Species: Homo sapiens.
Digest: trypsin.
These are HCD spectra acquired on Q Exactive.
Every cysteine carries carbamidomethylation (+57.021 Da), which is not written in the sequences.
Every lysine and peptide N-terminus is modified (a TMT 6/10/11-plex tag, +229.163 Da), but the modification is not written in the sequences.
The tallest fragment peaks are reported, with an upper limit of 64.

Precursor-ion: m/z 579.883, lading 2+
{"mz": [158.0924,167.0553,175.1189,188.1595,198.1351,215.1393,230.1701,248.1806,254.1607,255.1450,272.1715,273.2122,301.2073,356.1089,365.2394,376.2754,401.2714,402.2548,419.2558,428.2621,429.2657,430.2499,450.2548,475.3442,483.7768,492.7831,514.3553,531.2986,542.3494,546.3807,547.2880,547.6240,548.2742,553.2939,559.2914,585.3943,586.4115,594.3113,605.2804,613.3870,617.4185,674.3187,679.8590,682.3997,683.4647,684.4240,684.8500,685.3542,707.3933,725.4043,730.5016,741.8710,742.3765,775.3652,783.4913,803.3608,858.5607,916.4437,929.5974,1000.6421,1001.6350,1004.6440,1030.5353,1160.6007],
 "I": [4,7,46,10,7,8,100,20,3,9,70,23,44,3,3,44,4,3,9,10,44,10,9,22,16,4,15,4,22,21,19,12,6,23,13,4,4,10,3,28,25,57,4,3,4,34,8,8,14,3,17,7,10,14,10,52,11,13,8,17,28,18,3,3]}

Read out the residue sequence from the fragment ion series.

With m/z 579.883 and charge 2+, the precursor has a neutral mass of 1157.751 Da.

The y ladder begins at 19.018 (water plus a proton) and is read from the C-terminus:
y1 376.2754: +357.2576 = K(+229.16)
y2 475.3442: +99.0688 = V
y3 546.3807: +71.0365 = A
y4 617.4185: +71.0378 = A
y5 730.5016: +113.0831 = L/I
y6 858.5607: +128.0591 = Q
Remaining mass between the last y ion and MH+: 300.20 = A with the terminal +229.16

b ladder, read from the N-terminal end, beginning with a proton (1.007):
b1 301.2073: +300.2000 = A with the terminal +229.16
b2 429.2657: +128.0584 = Q
b3 542.3494: +113.0837 = L/I
b4 613.3870: +71.0376 = A
b5 684.4240: +71.0370 = A
b6 783.4913: +99.0673 = V
Last b ion to whole peptide (MH+, less water): 357.26 = K(+229.16)

Assigned peptide AQLAAVK, theoretical mass 1157.754 Da. The mass differences alone cannot distinguish L from I.

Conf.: secure
Assignments: {"230.1701": "tag ion", "273.2122": "a1+", "301.2073": "b1+", "376.2754": "y1+", "401.2714": "a2+", "429.2657": "b2+", "475.3442": "y2+", "514.3553": "a3+", "542.3494": "b3+", "546.3807": "y3+", "585.3943": "a4+", "613.3870": "b4+", "617.4185": "y4+", "684.4240": "b5+", "730.5016": "y5+", "783.4913": "b6+", "858.5607": "y6+"}